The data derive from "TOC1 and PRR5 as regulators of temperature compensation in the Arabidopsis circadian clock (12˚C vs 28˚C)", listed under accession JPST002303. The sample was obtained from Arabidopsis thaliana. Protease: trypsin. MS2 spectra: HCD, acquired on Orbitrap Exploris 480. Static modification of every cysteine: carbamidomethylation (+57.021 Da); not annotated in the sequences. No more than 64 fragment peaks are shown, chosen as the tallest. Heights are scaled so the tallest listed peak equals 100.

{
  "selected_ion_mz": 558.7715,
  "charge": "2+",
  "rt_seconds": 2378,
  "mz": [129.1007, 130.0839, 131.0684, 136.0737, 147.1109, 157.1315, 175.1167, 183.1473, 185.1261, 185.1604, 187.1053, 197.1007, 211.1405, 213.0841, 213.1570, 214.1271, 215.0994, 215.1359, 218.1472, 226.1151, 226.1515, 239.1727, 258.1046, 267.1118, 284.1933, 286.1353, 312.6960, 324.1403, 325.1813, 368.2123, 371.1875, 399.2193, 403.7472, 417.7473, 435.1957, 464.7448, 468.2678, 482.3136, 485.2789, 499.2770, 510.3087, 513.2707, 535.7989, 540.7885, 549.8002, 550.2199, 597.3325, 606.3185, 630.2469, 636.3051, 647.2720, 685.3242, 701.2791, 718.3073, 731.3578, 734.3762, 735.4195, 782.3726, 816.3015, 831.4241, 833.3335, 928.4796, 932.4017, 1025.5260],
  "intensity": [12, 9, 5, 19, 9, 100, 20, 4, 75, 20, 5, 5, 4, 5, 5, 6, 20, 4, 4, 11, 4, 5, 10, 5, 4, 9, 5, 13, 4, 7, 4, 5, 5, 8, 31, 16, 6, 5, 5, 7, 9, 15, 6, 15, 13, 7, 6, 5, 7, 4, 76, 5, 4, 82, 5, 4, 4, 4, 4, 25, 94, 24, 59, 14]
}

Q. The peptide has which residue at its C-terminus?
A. R (arginine).

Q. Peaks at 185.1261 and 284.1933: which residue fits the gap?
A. A difference of 99.0672 is observed; it matches valine (V), residue mass 99.0684.

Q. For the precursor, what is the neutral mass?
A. Mass (neutral) 1115.528 Da, computed as (m/z − 1.00728) × 2.

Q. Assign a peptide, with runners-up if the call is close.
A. ALVDAPDMER
Confidence in the match: 99%

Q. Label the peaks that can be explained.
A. 157.1315 = a2, 833.3335 = y7, 718.3073 = y6, 647.2720 = y5, 185.1261 = b2, 932.4017 = y8, 435.1957 = y3, 185.1604 = internal LV-28, 175.1167 = y1, 215.0994 = internal VD, 324.1403 = y5(2+), 286.1353 = internal VDA, 550.2199 = y4, 630.2469 = y5-17, 213.1570 = internal LV, 399.2193 = b4, 187.1053 = internal VD-28, 213.0841 = internal PD, 701.2791 = y6-17, 284.1933 = b3, 816.3015 = y7-17

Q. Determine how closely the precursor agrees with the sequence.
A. A theoretical m/z of 558.7713 puts the error at +0.3 ppm.

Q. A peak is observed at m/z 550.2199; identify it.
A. What appears at m/z 550.2199 is y4, namely the last 4 residues (DMER), charge 1+.

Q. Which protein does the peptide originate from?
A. Large ribosomal subunit protein eL14z (RPL14A, Q9SIM4), residues 36 to 45; number of other genes with the same peptide: 2.

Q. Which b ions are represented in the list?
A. b2, b3 and b4.